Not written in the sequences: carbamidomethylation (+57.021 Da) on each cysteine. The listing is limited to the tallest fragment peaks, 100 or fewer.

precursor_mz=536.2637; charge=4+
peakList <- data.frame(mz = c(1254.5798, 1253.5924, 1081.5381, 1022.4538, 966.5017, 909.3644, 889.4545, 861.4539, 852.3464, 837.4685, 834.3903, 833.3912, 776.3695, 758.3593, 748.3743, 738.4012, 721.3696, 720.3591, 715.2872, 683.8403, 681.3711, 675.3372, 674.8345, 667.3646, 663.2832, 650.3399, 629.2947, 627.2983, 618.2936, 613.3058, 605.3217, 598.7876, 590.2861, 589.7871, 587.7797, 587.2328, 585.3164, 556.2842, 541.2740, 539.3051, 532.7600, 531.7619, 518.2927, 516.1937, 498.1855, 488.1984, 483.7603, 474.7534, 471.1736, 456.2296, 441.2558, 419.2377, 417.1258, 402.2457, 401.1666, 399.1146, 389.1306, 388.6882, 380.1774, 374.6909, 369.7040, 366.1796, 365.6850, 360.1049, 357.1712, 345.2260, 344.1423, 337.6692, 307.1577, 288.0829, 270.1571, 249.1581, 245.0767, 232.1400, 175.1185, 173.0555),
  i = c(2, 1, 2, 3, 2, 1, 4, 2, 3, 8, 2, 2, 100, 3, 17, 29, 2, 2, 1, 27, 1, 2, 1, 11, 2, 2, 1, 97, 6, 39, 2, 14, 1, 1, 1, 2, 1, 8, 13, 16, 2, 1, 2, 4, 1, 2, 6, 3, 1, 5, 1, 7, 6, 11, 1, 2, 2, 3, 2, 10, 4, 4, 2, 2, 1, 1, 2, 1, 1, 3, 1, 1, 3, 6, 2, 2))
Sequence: IRGNDGYIGDDEVAQHGIGR
Confidence in the match: 99%
Could also be: none found
Modifications: none
Monoisotopic mass: 2141.0250 Da
Mass error: +0.3 ppm
Bonds covered: 16 of 19
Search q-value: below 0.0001
Taxon: Ferrimicrobium acidiphilum
Precursor neutral mass: 2141.026 Da
Identified fragments: 776.3695 -> b7, 627.2983 -> y12^2, 613.3058 -> b6, 738.4012 -> y7, 683.8403 -> y13^2, 748.3743 -> a7, 539.3051 -> y5, 598.7876 -> y11^2, 541.2740 -> y10^2, 667.3646 -> y6, 402.2457 -> y4, 837.4685 -> y8, 556.2842 -> b5, 419.2377 -> y8^2, 618.2936 -> y12-H2O^2, 417.1258 -> int GDDE, 483.7603 -> y9^2, 232.1400 -> y2, 456.2296 -> y13^3, 369.7040 -> y7^2, 889.4545 -> b8, 288.0829 -> int GDD, 388.6882 -> b7^2, 245.0767 -> int DE, 474.7534 -> y9-H2O^2, 758.3593 -> b7-H2O, 173.0555 -> int DG, 380.1774 -> b7-NH3^2, 650.3399 -> y6-NH3, 360.1049 -> int DDE, 861.4539 -> a8, 675.3372 -> y13-H2O^2+i, 721.3696 -> y7-NH3, 532.7600 -> y10-NH3^2, 175.1185 -> y1, 1081.5381 -> y10, 674.8345 -> y13-H2O^2, 307.1577 -> b6^2, 345.2260 -> y3, 401.1666 -> int IGDD, 270.1571 -> y5^2, 590.2861 -> y11-H2O^2+i, 531.7619 -> p-H2O^4, 441.2558 -> b4, 589.7871 -> y11-H2O^2, 1253.5924 -> y12

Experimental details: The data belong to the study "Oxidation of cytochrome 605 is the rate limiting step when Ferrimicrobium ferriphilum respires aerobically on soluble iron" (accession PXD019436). Sample source (organism): Ferrimicrobium acidiphilum DSM 19497. Sample conditions: strain: DSM 19497; material: cells. Digestion was done with trypsin. The instrument in this experiment was Orbitrap Fusion; ions were fragmented by HCD.